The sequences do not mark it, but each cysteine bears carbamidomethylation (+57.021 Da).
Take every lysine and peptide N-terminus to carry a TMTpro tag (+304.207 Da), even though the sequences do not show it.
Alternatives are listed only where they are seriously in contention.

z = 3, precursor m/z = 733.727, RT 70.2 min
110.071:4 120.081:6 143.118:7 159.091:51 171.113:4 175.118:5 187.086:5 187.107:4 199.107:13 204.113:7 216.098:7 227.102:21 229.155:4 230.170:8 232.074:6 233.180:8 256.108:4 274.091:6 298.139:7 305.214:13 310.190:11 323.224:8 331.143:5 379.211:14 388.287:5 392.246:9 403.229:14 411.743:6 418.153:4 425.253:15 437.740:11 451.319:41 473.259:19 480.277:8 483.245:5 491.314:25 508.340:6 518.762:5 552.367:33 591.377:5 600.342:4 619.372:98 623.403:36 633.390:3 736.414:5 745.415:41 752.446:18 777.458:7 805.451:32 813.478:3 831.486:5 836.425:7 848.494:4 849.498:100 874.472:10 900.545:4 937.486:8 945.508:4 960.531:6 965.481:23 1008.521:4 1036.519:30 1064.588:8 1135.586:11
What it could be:
- SVQWCAVSQPEATK (confidence 0.99)
Mods: only the fixed ones; Formula: C84[13C]14H157N21[15N]4O29S; Monoisotopic mass: 2198.1651 Da; Matched intensity: 73%; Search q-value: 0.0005; Protein match: Lactotransferrin (LTF, P02788); Location: 24-37; Species: Homo sapiens; Residues whose order the peaks leave open: S8-Q9
Fragment ions:
ion	m/z
y1 +K	451.319
y2 +T	552.367
y3 +A	623.403
y4 +E	752.446
y5 +P	849.498
y5^2	425.253
y7 +SQ	1064.588
b1 +S	392.246
b2 +V	491.314
b3 +Q	619.372
b4 +W	805.451
b5 +C	965.481
b6 +A	1036.519
b7 +V	1135.586
y5-H2O	831.486
y6-NH3	960.531
y6-H2O^2	480.277
a3	591.377
a4	777.458
a5	937.486
a6	1008.521
int AV-CO	143.118
int AV	171.113
int VS	187.107
int PE-CO	199.107
int SQ	216.098
int PE	227.102
int CA	232.074
int PEA	298.139
int CAV	331.143
int WCA	418.153
imm. W	159.091
cleaved tag	305.214

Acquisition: This sample is of Homo sapiens origin. For digestion, trypsin was used. Fragment spectra were generated by HCD and measured on Orbitrap Exploris 480.